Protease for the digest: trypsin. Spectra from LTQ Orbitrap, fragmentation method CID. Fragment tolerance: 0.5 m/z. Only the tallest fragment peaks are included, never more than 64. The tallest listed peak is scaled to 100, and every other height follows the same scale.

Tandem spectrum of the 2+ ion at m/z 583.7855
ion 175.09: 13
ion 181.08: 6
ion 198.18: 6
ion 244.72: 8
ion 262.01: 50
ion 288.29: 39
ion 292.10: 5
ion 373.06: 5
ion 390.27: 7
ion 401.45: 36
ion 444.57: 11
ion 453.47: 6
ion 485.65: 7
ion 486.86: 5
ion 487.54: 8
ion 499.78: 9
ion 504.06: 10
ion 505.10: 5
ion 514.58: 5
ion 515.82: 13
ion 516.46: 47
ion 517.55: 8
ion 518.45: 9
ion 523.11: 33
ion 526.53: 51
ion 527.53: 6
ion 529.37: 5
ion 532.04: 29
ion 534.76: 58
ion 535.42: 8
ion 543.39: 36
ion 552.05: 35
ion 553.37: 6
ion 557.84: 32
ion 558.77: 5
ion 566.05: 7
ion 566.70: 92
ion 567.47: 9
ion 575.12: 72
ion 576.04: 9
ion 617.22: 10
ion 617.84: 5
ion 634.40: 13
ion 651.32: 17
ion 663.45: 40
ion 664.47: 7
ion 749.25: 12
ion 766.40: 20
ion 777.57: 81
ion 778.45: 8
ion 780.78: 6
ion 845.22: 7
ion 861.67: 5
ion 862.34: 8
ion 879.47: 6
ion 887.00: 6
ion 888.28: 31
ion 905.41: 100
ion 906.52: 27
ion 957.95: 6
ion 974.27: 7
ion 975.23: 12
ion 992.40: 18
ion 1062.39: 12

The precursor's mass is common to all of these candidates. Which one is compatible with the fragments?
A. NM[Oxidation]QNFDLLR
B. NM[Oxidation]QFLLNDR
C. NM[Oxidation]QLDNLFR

Pick A, NM[Oxidation]QNFDLLR. A count of matched b and y ions gives 16 for A, 9 for B and 11 for C.

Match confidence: 0.99
Fragment assignments: 175.09 y(1), 262.01 b(2), 288.29 y(2), 373.06 b(3)-NH3, 390.27 b(3), 401.45 y(3), 453.47 y(7) 2+, 504.06 b(4), 516.46 y(4), 517.55 y(4) 13C, 575.12 parent-H2O 2+, 634.40 b(5)-NH3, 651.32 b(5), 663.45 y(5), 664.47 y(5) 13C, 749.25 b(6)-NH3, 766.40 b(6), 777.57 y(6), 778.45 y(6) 13C, 862.34 b(7)-NH3, 879.47 b(7), 905.41 y(7), 906.52 y(7) 13C, 992.40 b(8)